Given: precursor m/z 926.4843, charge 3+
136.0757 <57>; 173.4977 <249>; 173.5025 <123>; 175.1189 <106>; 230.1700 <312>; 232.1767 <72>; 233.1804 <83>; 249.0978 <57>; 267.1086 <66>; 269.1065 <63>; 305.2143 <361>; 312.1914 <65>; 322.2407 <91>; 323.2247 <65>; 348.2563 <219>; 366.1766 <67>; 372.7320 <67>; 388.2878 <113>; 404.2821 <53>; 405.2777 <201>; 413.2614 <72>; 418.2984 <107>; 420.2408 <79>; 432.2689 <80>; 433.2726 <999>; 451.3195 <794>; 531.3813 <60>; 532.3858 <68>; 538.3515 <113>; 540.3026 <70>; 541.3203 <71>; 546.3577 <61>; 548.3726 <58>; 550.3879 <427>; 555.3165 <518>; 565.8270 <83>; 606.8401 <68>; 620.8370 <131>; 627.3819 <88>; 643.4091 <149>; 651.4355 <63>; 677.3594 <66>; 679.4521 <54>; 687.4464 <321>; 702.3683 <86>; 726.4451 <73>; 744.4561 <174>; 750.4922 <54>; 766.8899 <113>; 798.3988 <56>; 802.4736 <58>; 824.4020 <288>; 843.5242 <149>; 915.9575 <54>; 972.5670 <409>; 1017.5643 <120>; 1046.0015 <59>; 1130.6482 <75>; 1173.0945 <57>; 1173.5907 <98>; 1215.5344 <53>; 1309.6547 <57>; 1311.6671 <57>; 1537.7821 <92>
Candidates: {"[+304.2071]-QPLTVEHMYEDISQDHVK[+304.2071]": "very high"}
PTMs: a TMTpro tag on the N-terminus and a TMTpro tag on K18 | Calculated monoisotopic mass: 2776.4351 Da | Matched intensity: 68% | Bond coverage: 15 of 17 | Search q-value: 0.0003 | Species: Rattus norvegicus | Neutral mass: 2776.431 Da
Peak assignments: 433.27 b1, 451.32 y1, 555.32 b7++, 550.39 y2, 972.57 b6, 305.21 whole tag, 687.45 y3, 824.40 b11++, 405.28 a1, 744.46 b4, 643.41 b3, 843.52 b5, 620.84 b8++, 1017.56 y6, 766.89 b10++, 1173.59 y17++ iso1, 1537.78 y10, 702.37 b9++, 565.83 y7++, 1130.65 y7, 726.45 b4-H2O, 540.30 internal-PLTVE, 366.18 internal-VEH, 267.11 internal-EH, 677.36 internal-PLTVEH, 312.19 internal-PLT, 269.11 internal-HM, 1046.00 b15++, 802.47 y4, 136.08 imm Y, 249.10 internal-EH-H2O, 1173.09 y17++

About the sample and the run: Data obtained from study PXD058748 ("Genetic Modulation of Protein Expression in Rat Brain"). Species of origin: Rattus norvegicus. Enzyme used for proteolysis: trypsin. Instrument: Orbitrap Fusion, HCD.